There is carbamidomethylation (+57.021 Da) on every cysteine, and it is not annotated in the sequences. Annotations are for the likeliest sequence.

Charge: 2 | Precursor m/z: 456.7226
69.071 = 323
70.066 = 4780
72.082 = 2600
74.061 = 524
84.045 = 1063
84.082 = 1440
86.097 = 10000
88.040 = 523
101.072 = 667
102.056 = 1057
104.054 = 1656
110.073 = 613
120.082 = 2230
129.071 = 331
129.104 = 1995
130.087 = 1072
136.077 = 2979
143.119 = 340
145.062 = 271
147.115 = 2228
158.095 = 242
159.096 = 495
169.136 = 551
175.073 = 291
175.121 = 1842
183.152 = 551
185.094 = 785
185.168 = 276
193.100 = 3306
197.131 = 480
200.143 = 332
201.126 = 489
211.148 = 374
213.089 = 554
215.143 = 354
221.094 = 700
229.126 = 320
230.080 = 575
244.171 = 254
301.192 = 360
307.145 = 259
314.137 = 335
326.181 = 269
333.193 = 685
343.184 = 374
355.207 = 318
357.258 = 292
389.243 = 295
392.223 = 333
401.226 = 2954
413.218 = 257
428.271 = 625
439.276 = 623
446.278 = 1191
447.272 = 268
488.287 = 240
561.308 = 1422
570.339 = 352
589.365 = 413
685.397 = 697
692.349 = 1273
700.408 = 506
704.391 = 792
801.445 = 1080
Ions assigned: {"86.097": "imm L/I", "88.040": "imm D", "104.054": "imm M", "136.077": "imm Y", "158.095": "y1-NH3+", "175.121": "y1+", "193.100": "a2+", "221.094": "b2+", "333.193": "y3+", "428.271": "y4-H2O+", "446.278": "y4+", "561.308": "y5+", "692.349": "y6+"}
Proposed sequence: GYMDLASR (0.85)
Formula: C38H61N11O13S; Calculated mass: 911.4171 Da; Precursor mass error: +14.8 ppm; Share of listed intensity explained: 40%; Cleavages seen: 5 of 7; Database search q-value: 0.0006; Protein: Leucyl-cystinyl aminopeptidase (LNPEP, Q9UIQ6); Location: 783-790; Measured neutral mass: 911.431 Da; Cleavage: one end was not made by the enzyme; Residues the ladder does not order: G1-Y2, A6-S7

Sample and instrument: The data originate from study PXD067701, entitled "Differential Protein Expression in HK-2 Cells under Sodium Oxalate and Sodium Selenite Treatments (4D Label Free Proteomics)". Sampled organism(s): Homo sapiens. The proteins underwent trypsin digestion. The fragmentation method was HCD, and the measurements were made on Q Exactive.